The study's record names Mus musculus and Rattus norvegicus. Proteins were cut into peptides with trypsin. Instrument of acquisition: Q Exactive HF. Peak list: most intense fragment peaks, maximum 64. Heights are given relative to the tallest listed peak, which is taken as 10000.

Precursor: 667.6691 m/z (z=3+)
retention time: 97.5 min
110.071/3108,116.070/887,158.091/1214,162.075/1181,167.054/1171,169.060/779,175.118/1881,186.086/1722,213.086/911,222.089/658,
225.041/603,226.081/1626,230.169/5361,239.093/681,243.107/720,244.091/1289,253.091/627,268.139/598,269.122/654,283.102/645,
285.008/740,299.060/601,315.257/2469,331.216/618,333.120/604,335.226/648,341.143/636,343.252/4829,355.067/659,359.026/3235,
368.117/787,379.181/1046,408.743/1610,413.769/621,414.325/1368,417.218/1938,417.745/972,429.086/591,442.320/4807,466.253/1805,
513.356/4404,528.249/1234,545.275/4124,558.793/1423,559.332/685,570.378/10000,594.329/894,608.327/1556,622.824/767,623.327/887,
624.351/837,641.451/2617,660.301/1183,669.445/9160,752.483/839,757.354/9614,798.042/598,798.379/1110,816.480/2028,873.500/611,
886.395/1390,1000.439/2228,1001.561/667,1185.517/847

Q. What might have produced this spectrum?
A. (+229.16)-LVAGVM(+15.99)GQNEPDQGGQR (confident, 99%)

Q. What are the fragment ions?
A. 158.091: y1-NH3, 175.118: y1, 186.086: internal-GQ, 213.086: internal-PD, 226.081: internal-NE-H2O, 230.169: whole tag, 243.107: internal-QN, 244.091: internal-NE, 315.257: a1, 333.120: internal-M(+15.99)GQ, 341.143: internal-NEP, 343.252: b1, 379.181: y7²⁺, 414.325: a2, 417.218: y4, 442.320: b2, 513.356: b3, 528.249: y5-NH3, 545.275: y5, 570.378: b4, 641.451: a5, 660.301: y6, 669.445: b5, 752.483: b6-CH4SO, 757.354: y7, 816.480: b6, 873.500: b7, 886.395: y8, 1000.439: y9, 1001.561: b8, 1185.517: y11

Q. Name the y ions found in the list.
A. y1, y4, y5, y6, y7, y8, y9 and y11.

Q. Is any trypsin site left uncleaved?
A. Zero.

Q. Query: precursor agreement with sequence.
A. The deviation from the calculated m/z of 667.6722 is -4.7 ppm.

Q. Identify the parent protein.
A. 3-hydroxyacyl-CoA dehydrogenase type-2 (Hsd17b10, O70351, Rattus norvegicus), residues 131 to 147.